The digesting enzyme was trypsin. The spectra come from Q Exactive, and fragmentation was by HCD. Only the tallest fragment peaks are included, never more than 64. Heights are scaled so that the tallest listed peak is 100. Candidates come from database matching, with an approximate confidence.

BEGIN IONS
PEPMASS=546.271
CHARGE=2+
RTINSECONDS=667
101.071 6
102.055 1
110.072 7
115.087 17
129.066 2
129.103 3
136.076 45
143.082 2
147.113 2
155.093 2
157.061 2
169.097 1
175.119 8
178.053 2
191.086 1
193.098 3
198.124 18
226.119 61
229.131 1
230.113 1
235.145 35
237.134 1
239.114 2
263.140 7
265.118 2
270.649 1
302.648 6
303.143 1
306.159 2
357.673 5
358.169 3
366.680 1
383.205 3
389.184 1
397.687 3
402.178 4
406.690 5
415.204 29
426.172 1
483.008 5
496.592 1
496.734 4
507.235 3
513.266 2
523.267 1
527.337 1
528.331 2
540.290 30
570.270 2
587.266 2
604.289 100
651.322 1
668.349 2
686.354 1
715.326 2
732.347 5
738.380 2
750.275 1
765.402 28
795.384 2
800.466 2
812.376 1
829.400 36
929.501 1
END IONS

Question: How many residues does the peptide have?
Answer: Residue count: 9.

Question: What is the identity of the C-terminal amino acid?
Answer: The residue is arginine (R).

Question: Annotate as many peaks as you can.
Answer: {"y1 +R": 175.119, "y4 +GM(ox)Q": 507.235, "y5 +P": 604.289, "y5++": 302.648, "y6 +Q": 732.347, "y6++": 366.680, "y7 +P": 829.400, "y7++": 415.204, "y8++ +Y": 496.734, "b2 +VY": 263.140, "y5-CH4SO": 540.290, "y5-NH3": 587.266, "y5-CH4SO++": 270.649, "y6-CH4SO": 668.349, "y6-NH3": 715.326, "y7-CH4SO": 765.402, "y7-NH3": 812.376, "y7-CH4SO++": 383.205, "y7-NH3++": 406.690, "a2": 235.145, "int. PQ-CO": 198.124, "int. PQ": 226.119, "int. YPQ": 389.184, "immonium Q": 101.071, "immonium Y": 136.076}

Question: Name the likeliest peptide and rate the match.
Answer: VYPQPGM(ox)QR, confident, 99%

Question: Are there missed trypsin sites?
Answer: Missed sites: 0.

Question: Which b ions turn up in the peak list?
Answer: b2.

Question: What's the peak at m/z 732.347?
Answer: m/z 732.347 is identified as y6, representing the last 6 residues (QPGMQR), charge 1+.